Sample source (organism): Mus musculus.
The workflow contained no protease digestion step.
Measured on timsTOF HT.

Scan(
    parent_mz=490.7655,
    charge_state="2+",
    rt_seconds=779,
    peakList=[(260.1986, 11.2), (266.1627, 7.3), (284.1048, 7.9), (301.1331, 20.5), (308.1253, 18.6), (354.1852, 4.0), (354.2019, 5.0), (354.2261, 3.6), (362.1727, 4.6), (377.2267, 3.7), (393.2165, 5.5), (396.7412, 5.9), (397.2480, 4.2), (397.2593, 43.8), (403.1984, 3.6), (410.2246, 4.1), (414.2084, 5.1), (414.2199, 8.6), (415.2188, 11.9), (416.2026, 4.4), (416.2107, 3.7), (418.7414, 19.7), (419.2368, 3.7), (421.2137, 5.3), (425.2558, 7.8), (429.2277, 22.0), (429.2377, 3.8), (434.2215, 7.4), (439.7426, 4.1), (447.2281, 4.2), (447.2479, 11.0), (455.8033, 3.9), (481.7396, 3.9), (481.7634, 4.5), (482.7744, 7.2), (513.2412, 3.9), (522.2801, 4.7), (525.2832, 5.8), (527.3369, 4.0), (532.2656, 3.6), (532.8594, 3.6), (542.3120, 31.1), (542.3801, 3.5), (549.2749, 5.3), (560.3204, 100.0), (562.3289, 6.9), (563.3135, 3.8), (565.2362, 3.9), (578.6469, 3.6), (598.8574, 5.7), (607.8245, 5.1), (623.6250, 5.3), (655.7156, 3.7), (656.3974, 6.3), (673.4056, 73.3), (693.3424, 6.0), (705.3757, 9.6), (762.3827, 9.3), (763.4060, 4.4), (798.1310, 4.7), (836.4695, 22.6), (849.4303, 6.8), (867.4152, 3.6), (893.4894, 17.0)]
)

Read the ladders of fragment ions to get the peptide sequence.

A neutral mass of 979.516 Da follows from the precursor at m/z 490.7655 with charge 2+.

y ladder (C-terminus first), start = water + proton (19.018):
y2 260.1986: +241.1808 = perhaps K + L/I (order unknown)
y3 397.2593: +137.0607 = H
y4 560.3204: +163.0611 = Y
y5 673.4056: +113.0852 = L/I
y6 836.4695: +163.0639 = Y
y7 893.4894: +57.0199 = G
Last y ion to MH+: 87.03 = S

From a start of one proton (1.007), the b ions read from the N-terminal end:
b? 308.1253: +307.1180 = an unread stretch
b? 421.2137: +113.0884 = L/I
b? 849.4303: +428.2166 = an unread stretch
From the last b ion to the whole peptide (MH+ - H2O): 113.08 = L/I

Given the precursor mass, the b ion at 849.4303 and the y ion at 260.1986 break bonds that are 128.10 apart: K

Calculated mass 979.513 Da; matched peptide SGYIYHKL. The masses do not tell L from I, so that choice is not read from the ladders.

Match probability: 0.99
Peak assignments:
m/z 260.1986: y2 +KL
m/z 397.2593: y3 +H
m/z 560.3204: y4 +Y
m/z 673.4056: y5 +I
m/z 836.4695: y6 +Y
m/z 418.7414: y6^2
m/z 893.4894: y7 +G
m/z 447.2479: y7^2
m/z 308.1253: b3 +SGY
m/z 421.2137: b4 +I
m/z 849.4303: b7 +YHK
m/z 542.3120: y4-18
m/z 410.2246: y6-17^2
m/z 403.1984: b4-18
m/z 416.2107: b7-18^2
m/z 393.2165: a4
m/z 481.7634: precursor-18^2
m/z 266.1627: HK internal
m/z 301.1331: YH internal
m/z 429.2277: YHK internal